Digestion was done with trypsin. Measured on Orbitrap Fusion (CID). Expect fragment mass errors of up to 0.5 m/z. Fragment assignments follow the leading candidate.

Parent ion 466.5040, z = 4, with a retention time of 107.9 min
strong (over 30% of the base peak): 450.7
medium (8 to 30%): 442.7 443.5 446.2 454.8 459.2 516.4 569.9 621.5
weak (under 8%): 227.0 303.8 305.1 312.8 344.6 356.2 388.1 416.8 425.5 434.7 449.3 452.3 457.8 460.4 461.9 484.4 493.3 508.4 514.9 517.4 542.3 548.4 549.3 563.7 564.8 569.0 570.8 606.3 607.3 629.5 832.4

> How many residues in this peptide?
9 amino acid residues.

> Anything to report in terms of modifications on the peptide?
Yes, this peptide carries a TMTpro tag on the N-terminus, a TMTpro tag on K2, oxidation on M3 and oxidation on M6.

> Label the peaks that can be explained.
mz,ion
459.2,y3
516.4,b3++
442.7,b2++
606.3,y4
629.5,b5++
416.8,y6++
303.8,y4++
832.4,y6
452.3,b1

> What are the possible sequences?
[+304.2071]-FK[+304.2071]M[+15.9949]PEM[+15.9949]HFR
Estimated confidence: secure, 99%

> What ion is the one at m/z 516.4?
The identity of the m/z 516.4 peak is b3++: the first 3 residues (FKM), charge 2+.